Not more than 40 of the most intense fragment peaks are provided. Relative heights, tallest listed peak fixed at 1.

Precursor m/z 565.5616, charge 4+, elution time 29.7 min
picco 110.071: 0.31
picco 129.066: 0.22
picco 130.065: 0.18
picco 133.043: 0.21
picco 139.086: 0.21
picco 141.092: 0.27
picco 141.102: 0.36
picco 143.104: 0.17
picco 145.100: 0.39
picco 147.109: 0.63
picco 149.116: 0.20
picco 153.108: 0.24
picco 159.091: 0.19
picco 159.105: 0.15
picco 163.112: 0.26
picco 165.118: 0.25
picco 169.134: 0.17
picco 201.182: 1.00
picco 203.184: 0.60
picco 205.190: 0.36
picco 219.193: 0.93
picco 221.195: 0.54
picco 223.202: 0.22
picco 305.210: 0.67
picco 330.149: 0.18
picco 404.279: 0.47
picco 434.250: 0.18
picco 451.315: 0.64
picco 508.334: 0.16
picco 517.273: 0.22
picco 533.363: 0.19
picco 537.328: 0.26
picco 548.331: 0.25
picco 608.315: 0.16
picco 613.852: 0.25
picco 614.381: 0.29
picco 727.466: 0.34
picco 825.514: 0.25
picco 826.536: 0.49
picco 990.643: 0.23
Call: (+304.21)-SESWK(+304.21)PPDSEGK(+304.21)
Estimated probability: 90%
Modified residues: an iTRAQ 8-plex tag on the N-terminus, an iTRAQ 8-plex tag on K5 and an iTRAQ 8-plex tag on K12
Elemental formula: C79[13C]21H159N24[15N]3O31
Calculated mass: 2258.2311 Da
Explained intensity: 17%
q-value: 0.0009
Stretches of unproven order: S1-S3, W4-K5, P6-E10
Annotated peaks:
159.091 imm. W
305.210 tag ion
451.315 y1+
508.334 y2+
517.273 y7++
608.315 b3+
613.852 b5++

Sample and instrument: The sample is from Capra hircus. Sample details: strain: Anhui white goat; material: ovary; itraq mix: prepubertal and pubertal ovaries. The peptides come from proteins digested with trypsin. Instrument used: Q Exactive HF.